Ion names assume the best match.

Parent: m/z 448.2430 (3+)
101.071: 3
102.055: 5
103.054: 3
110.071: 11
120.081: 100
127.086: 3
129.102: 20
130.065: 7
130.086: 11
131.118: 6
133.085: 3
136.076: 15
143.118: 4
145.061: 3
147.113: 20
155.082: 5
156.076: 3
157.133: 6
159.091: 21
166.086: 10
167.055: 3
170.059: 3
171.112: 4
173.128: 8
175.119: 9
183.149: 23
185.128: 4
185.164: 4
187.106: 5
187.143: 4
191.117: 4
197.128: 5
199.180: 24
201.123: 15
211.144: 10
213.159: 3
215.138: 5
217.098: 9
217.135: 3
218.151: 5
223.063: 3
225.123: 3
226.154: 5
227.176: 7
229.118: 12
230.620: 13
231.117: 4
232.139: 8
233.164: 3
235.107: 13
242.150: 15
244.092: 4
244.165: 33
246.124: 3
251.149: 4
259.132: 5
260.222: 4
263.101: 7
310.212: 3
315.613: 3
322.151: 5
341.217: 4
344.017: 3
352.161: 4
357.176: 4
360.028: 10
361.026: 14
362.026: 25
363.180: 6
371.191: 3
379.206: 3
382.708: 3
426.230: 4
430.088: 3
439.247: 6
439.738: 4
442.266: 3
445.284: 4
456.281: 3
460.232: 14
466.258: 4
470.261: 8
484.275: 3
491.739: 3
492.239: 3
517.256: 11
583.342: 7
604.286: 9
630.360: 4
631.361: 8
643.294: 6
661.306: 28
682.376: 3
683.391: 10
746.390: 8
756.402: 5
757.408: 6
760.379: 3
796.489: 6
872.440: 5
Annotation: 175.119: y1 +R, 232.139: y2 +G, 363.180: y3 +M, 460.232: y4 +P, 230.620: y4²⁺, 517.256: y5 +G, 259.132: y5²⁺, 604.286: y6 +S, 661.306: y7 +G, 760.379: y8 +V, 229.118: b2 +VE, 470.261: b5 +LAG, 583.342: b6 +L, 643.294: y7-H2O, 322.151: y7-H2O²⁺, 201.123: a2, 442.266: a5, 102.055: E immonium
Assignment: VELAGLVGSGPMGR 0.99
Modifications: none; Error: -0.2 ppm; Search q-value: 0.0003; Neutral mass: 1341.707 Da

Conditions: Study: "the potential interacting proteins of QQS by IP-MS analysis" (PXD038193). The biological source of the sample is Arabidopsis thaliana. The study looks for proteins that interact with QQS in Arabidopsis anthers at flower stages 12-15. Anthers from plants overexpressing tagged QQS (35S:QQS-Flag or 35S:QQS-GFP) and from wild type were immunoprecipitated with anti-FLAG or anti-GFP and analysed by MS. Wild type serves as the background control for each tag. Conditions of this sample: material: anthers; time: flower stage 12-15; genotype: QQS overexpression (35S:QQS-Flag); extract: anti-FLAG immunoprecipitation. The digesting enzyme was trypsin. MS2 spectra: HCD, acquired on LTQ.